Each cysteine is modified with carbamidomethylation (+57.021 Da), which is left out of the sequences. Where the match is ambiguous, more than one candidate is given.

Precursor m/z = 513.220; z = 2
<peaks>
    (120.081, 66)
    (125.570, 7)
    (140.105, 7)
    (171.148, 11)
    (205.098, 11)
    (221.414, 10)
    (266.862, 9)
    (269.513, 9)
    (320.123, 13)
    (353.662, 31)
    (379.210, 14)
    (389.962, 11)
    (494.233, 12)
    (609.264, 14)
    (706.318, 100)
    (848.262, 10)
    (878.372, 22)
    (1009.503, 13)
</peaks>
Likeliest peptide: FGDPDDFGR - 0.99
Modified residues: none; Molecular formula: C45H60N12O16; Calculated mass: 1024.4250 Da; Source protein: 3-oxoacyl-[acyl-carrier-protein] reductase FabG (fabG3, A0A0D8FRX8); Neutral mass: 1024.425 Da; Order taken from the database: F7-R9
Matched peaks: 120.081 = immonium F | 205.098 = b2 | 320.123 = b3 | 353.662 = y6 2+ | 379.210 = y3 | 494.233 = y4 | 609.264 = y5 | 706.318 = y6 | 878.372 = y8

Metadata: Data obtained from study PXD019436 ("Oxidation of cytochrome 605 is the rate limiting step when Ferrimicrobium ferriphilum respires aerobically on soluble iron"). Species: Ferrimicrobium acidiphilum DSM 19497. Conditions of this sample: strain: DSM 19497; material: cells. The peptides come from proteins digested with trypsin. MS2 spectra: HCD, acquired on Orbitrap Fusion.